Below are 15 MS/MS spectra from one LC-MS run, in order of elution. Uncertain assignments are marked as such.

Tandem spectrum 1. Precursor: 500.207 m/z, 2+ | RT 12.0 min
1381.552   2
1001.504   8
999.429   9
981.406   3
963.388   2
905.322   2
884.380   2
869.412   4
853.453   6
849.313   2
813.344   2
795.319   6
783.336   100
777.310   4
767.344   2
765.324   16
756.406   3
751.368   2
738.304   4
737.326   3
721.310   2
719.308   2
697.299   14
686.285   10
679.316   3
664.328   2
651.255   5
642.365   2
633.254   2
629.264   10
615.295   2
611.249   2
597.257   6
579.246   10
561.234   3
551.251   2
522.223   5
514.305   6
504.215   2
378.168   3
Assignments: no assignments
Sequence: unknown

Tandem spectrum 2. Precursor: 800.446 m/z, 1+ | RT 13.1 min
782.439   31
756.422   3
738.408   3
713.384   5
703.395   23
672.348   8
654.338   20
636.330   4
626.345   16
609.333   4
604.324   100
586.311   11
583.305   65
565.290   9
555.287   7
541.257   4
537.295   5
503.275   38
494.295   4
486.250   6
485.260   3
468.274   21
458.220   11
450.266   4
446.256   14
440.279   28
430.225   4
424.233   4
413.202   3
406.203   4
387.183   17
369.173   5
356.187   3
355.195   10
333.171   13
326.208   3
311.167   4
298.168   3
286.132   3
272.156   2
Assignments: 503.275 (y5); 604.324 (y6); 703.395 (y7); 298.168 (b3); 486.250 (b5); 583.305 (b6); 654.338 (b7); 485.260 (y5-H2O); 586.311 (y6-H2O); 565.290 (b6-H2O); 636.330 (b7-H2O); 626.345 (a7); 782.439 (p-H2O); 286.132 (int. STP); 387.183 (int. TSTP)
Sequence: PVTSTPAK
Estimated confidence: 95%
Elemental formula: C35H61N9O12 | Calculated mass: 799.4440 Da | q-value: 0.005

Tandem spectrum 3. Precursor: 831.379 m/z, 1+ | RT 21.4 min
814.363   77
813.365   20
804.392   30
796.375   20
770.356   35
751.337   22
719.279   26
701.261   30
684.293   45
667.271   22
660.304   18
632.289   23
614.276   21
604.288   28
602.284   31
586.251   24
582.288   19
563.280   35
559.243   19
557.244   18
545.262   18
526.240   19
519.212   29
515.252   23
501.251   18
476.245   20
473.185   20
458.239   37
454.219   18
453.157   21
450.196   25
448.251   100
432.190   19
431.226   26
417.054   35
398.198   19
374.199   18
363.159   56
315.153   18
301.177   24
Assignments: 684.293 (y6); 363.159 (b3); 476.245 (b4); 563.280 (b5); 667.271 (y6-NH3); 458.239 (b4-H2O); 545.262 (b5-H2O); 448.251 (a4); 813.365 (p-H2O); 814.363 (p-NH3)
Sequence: FQSLSYS
Estimated confidence: 55%
Alternatives: FTGGISSY, probability 30%

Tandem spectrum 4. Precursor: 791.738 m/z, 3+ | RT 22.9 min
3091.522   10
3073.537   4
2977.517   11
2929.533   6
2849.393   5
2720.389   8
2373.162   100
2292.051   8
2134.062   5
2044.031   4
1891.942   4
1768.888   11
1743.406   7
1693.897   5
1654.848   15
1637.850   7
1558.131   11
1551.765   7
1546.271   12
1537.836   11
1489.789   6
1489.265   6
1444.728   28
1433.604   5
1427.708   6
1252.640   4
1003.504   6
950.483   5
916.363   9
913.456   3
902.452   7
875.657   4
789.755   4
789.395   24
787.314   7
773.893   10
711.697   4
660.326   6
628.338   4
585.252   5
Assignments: no assignments
Sequence: unidentified

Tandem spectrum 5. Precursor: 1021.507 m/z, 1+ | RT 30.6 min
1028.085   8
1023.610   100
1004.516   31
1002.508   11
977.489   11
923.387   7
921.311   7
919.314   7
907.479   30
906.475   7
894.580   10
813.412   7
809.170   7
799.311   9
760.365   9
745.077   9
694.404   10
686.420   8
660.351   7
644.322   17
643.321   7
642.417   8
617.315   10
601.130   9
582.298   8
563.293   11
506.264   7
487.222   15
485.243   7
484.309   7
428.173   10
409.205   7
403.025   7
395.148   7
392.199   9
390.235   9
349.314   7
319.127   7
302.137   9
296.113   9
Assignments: 409.205 (y3); 506.264 (y4); 563.293 (y5); 660.351 (y6); 906.475 (y8); 643.321 (y6-NH3); 1004.516 (p-NH3)
Sequence: DVFPGPSFR
Estimated confidence: 95%
Elemental formula: C48H68N12O13 | Calculated mass: 1020.5029 Da | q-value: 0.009

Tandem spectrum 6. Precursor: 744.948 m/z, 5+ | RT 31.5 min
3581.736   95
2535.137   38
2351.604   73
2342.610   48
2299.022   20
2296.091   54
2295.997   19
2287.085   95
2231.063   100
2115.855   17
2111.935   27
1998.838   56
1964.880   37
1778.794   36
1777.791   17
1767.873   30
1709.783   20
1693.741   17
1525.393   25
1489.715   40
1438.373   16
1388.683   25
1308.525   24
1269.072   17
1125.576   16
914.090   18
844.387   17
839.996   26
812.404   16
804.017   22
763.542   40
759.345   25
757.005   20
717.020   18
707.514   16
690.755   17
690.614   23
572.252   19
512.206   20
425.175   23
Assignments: no assignments
Sequence: none found

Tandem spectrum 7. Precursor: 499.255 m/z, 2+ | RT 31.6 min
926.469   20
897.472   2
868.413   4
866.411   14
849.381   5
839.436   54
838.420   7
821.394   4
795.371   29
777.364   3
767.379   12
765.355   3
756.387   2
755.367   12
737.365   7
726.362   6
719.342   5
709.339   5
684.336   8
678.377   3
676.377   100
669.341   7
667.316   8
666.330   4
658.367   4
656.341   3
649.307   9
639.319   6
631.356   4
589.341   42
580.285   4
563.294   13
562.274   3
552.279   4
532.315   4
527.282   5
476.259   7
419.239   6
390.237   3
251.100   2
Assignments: 419.239 (y3); 532.315 (y4); 589.341 (y5); 676.377 (y6); 839.436 (y7); 926.469 (y8); 866.411 (b8); 658.367 (y6-H2O); 849.381 (b8-NH3); 838.420 (a8); 251.100 (int. SY)
Sequence: ASYSGLMRI
Estimated confidence: 99%
Elemental formula: C43H72N12O13S | Calculated mass: 996.5063 Da | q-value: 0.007

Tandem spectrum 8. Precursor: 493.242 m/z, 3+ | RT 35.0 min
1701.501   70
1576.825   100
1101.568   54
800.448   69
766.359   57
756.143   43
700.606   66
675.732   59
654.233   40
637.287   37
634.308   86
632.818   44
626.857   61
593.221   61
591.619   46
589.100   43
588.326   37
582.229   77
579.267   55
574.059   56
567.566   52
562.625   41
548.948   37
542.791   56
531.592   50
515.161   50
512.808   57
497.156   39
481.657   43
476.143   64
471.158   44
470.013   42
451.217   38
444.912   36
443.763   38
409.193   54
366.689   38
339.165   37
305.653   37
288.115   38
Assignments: no assignments
Sequence: unidentified

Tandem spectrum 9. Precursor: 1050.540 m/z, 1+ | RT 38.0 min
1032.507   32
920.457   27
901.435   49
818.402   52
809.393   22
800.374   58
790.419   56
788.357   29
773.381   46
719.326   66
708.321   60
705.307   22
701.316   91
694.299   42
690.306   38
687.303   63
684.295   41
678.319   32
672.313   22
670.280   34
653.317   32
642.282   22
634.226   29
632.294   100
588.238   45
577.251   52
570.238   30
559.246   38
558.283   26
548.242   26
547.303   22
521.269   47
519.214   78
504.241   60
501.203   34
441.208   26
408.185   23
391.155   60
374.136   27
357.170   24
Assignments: 547.303 (y5); 809.393 (y7); 357.170 (b3); 504.241 (b4); 632.294 (b5); 719.326 (b6); 818.402 (b7); 701.316 (b6-H2O); 800.374 (b7-H2O); 901.435 (b8-H2O); 1032.507 (p-H2O); 391.155 (int. QDF); 519.214 (int. QDFQ)
Sequence: IQDFQSVTL
Estimated confidence: 80%
Alternatives: LQDFSQVTL, probability 15%

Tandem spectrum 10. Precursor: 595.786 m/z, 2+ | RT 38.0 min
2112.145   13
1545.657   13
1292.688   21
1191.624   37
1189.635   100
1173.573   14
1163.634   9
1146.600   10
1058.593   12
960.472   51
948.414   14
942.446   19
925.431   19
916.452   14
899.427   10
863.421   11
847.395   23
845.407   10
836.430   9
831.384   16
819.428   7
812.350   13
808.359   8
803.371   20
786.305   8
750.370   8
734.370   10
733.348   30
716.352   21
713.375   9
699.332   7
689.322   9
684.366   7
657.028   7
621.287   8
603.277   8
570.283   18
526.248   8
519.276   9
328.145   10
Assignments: no assignments
Sequence: none found

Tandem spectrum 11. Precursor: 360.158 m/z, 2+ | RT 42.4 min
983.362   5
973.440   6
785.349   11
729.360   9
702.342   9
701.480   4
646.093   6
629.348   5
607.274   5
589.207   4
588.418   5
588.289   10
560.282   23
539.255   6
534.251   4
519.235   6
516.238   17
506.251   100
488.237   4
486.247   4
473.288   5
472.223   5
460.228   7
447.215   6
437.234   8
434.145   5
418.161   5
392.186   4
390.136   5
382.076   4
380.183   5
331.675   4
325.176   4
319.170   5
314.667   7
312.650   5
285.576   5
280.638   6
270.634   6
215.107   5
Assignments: no assignments
Sequence: no peptide assigned

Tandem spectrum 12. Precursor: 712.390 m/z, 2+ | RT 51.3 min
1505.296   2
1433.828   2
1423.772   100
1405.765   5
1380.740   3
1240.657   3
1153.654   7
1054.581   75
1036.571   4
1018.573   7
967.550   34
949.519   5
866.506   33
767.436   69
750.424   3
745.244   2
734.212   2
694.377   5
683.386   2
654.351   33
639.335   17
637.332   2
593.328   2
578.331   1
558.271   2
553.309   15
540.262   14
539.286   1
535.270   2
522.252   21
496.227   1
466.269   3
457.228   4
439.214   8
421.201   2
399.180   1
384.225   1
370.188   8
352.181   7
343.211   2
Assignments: no assignments
Sequence: unassigned

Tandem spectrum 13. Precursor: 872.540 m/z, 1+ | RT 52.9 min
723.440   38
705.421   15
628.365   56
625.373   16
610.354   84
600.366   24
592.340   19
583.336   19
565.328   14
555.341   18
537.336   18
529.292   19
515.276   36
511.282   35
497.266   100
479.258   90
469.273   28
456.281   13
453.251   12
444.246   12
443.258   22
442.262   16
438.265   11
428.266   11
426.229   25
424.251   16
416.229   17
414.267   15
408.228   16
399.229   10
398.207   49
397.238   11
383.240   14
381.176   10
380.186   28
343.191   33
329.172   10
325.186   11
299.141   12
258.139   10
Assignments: 343.191 (b4); 444.246 (b5); 515.276 (b6); 628.365 (b7); 325.186 (b4-H2O); 426.229 (b5-H2O); 497.266 (b6-H2O); 610.354 (b7-H2O); 723.440 (b8-H2O); 600.366 (a7)
Sequence: SVVGTALLL
Estimated confidence: 90%
Elemental formula: C40H73N9O12 | Calculated mass: 871.5379 Da | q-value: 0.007

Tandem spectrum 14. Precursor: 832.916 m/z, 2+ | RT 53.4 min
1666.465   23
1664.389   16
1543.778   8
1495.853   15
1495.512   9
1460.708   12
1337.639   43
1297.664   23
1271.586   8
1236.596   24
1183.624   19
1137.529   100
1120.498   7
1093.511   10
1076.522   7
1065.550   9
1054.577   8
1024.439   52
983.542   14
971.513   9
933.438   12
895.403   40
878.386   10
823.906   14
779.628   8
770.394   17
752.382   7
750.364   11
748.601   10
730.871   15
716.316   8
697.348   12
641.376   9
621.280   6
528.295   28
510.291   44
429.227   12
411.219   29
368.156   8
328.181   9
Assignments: 368.156 (y2); 895.403 (y7); 1024.439 (y8); 1137.529 (y9); 1236.596 (y10); 1337.639 (y11); 328.181 (b3); 429.227 (b4); 528.295 (b5); 641.376 (b6); 983.542 (b9); 1054.577 (b10); 1183.624 (b11); 1297.664 (b12); 1460.708 (b13); 730.871 (b13 2+); 878.386 (y7-NH3); 1120.498 (y9-NH3); 411.219 (b4-H2O); 510.291 (b5-H2O); 823.906 (p-H2O 2+)
Sequence: DVITVIEGRAENYW
Estimated confidence: 99%
Elemental formula: C75H113N19O24 | Calculated mass: 1663.8206 Da | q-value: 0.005

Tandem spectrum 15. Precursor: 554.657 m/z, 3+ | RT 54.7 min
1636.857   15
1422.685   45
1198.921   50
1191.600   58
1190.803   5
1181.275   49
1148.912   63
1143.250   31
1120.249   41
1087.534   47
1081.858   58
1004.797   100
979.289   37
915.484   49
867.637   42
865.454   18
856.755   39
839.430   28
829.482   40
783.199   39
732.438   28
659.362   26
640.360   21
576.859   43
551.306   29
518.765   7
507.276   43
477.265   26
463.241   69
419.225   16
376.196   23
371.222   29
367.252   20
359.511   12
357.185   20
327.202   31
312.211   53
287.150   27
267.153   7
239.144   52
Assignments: no assignments
Sequence: no peptide assigned

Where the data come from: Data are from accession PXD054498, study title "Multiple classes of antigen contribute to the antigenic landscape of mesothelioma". Species sampled: Homo sapiens. The peptides went into the measurement without being digested by a protease. Acquisition was done on Bruker Daltonics timsTOF series.